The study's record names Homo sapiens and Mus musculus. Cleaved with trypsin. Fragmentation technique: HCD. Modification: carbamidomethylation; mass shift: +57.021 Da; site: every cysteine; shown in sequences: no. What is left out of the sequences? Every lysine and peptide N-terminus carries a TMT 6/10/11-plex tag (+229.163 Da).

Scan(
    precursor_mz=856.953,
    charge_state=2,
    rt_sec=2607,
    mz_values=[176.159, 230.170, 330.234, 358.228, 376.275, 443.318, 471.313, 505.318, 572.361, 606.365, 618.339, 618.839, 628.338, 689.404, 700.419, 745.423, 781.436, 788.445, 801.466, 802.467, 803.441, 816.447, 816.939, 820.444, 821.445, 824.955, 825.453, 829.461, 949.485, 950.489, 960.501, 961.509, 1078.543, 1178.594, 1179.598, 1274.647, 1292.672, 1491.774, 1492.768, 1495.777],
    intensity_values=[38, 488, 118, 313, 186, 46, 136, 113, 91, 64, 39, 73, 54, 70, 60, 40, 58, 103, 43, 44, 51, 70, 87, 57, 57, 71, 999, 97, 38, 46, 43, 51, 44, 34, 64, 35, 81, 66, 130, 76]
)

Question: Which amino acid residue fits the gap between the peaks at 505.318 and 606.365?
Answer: Spacing 101.047 -> threonine (T), residue mass 101.048.

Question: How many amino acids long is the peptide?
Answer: The peptide has 10 residues.

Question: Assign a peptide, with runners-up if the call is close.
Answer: QLTQEMM(+15.99)TEK
Estimated confidence: probable

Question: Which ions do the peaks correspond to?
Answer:
m/z 230.170: tag ion
m/z 330.234: a1+
m/z 358.228: b1+
m/z 376.275: y1+
m/z 443.318: a2+
m/z 471.313: b2+
m/z 505.318: y2+
m/z 572.361: b3+
m/z 606.365: y3+
m/z 689.404: y4-CH4SO+
m/z 700.419: b4+
m/z 801.466: a5+
m/z 802.467: a5+ M+1
m/z 820.444: y5-CH4SO+
m/z 821.445: y5-CH4SO+ M+1
m/z 824.955: parent-CH4SO++
m/z 829.461: b5+
m/z 949.485: y6-CH4SO+
m/z 960.501: b6+
m/z 961.509: b6+ M+1
m/z 1178.594: y8-CH4SO+

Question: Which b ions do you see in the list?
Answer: b1, b2, b3, b4, b5 and b6.

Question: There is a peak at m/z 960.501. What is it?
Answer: The peak at m/z 960.501 is assigned to b6+, which represents the first 6 residues (QLTQEM), charge 1+.

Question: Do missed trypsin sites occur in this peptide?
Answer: No site was missed.